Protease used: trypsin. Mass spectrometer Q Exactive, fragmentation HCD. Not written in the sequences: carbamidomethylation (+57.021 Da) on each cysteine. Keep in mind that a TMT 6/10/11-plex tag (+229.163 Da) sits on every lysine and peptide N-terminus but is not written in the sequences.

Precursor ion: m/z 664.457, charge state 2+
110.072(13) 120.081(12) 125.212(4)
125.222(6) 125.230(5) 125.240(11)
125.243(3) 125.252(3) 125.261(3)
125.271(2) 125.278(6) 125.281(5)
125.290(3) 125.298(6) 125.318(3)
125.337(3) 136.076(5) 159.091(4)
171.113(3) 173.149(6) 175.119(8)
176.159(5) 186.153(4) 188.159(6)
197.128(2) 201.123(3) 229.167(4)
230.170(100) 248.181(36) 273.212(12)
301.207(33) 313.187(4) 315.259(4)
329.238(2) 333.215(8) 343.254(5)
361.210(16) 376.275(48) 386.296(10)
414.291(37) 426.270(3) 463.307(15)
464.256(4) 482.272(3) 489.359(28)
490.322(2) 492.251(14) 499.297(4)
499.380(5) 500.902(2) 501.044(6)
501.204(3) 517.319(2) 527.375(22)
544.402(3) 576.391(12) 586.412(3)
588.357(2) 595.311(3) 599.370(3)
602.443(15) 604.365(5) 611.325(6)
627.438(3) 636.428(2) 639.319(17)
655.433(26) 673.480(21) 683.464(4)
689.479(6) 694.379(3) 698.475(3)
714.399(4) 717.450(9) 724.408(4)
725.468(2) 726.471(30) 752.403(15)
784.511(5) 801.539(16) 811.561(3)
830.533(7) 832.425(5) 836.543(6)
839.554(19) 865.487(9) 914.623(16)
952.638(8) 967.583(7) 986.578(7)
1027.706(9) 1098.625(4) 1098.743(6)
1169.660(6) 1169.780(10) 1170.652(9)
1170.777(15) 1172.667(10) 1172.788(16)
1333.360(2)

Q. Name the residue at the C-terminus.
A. Lysine [K].

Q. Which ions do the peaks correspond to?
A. tag ion (230.170); a1 (273.212); b1 (301.207); int(LQA) (313.187); y1 (376.275); a2 (386.296); b2 (414.291); int(LLQA) (426.270); y2 (489.359); a3 (499.380); b3 (527.375); y3 (602.443); a4 (627.438); b4 (655.433); y4 (673.480); a5 (698.475); b5 (726.471); y5-NH3 (784.511); y5 (801.539); a6 (811.561); b6 (839.554); y6 (914.623); b7 (952.638); y7 (1027.706)

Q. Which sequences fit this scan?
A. ALLQAILK
Assignment confidence: almost certain

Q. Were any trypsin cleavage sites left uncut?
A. No missed cleavages.